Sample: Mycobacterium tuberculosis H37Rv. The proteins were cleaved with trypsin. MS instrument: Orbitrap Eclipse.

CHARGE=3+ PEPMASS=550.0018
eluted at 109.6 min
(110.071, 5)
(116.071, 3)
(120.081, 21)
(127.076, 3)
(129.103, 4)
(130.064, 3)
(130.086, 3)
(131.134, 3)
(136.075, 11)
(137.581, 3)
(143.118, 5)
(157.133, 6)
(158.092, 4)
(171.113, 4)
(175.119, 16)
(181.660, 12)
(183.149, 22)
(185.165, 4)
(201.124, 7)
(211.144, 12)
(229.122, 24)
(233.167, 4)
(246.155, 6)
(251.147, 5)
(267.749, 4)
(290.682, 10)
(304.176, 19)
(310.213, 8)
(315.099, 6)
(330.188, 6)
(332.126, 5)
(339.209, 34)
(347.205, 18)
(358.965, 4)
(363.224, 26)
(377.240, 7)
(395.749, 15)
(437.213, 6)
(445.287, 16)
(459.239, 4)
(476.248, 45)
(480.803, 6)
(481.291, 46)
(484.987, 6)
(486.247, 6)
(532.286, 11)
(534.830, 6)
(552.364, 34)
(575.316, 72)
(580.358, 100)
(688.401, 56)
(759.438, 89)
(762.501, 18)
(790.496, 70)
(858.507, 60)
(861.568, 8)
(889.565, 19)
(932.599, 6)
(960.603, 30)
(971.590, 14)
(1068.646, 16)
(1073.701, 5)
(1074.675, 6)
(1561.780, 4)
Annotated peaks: b(5) (580.36) | y(7) (759.44) | y(5) (575.32) | b(7) (790.50) | y(8) (858.51) | y(6) (688.40) | b(4) (481.29) | y(4) (476.25) | b(6)^2 (339.21) | a(5) (552.36) | b(9) (960.60) | LP-CO internal (183.15) | b(8) (889.57) | y(3) (347.21) | a(7) (762.50) | y(1) (175.12) | b(8)^2 (445.29) | y(10) (1068.65) | b(7)^2 (395.75) | y(9) (971.59) | LP internal (211.14) | b(5)^2 (290.68) | VPI internal (310.21) | a(8) (861.57) | y(2) (246.16) | y(10)^2 (534.83) | b(9)^2 (480.80) | VA-CO internal (143.12) | y(1)-NH3 (158.09) | VA internal (171.11)
Top candidate: RLPNVPIVALVETAR
Conf.: confident
Chemical formula: C74H130N22O20
Intensity explained: 77%
Bond coverage: 11 of 14
Measured neutral mass: 1646.984 Da
Residues whose order the peaks leave open: R1-N4